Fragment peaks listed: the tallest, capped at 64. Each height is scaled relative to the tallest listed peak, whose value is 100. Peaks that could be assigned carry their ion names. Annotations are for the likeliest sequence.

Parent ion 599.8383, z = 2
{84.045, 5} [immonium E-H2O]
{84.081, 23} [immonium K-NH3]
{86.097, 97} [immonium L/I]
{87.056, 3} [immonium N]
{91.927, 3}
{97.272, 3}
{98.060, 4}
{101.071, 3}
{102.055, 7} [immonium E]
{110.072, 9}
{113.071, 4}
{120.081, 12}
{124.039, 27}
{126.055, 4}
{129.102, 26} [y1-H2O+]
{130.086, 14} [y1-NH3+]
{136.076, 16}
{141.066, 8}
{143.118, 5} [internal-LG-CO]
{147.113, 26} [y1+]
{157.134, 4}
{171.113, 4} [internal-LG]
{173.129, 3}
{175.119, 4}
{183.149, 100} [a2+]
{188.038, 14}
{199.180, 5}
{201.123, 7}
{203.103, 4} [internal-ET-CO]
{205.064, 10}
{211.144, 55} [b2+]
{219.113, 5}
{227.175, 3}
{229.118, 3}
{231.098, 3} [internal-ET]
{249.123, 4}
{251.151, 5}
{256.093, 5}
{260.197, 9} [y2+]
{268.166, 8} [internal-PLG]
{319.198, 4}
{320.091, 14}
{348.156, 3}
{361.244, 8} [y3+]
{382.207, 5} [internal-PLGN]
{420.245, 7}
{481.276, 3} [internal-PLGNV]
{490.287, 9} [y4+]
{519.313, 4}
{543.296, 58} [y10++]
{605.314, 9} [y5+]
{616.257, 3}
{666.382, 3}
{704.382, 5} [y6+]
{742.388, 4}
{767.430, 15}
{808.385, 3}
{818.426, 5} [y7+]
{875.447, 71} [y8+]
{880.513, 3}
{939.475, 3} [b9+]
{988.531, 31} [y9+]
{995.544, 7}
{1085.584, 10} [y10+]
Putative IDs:
1) IPLGNVDETLK (very high, 99%)
Modified residues: none
Calculated mass: 1197.6605 Da
Cleavages seen: 10 of 10
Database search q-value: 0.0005
Precursor neutral mass: 1197.662 Da

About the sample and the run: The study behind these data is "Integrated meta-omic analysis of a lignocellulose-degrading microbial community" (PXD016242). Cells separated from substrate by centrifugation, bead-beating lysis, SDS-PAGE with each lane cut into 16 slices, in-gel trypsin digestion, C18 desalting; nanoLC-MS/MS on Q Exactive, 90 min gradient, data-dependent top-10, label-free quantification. Protein cleavage by trypsin. Instrument: Q Exactive, HCD.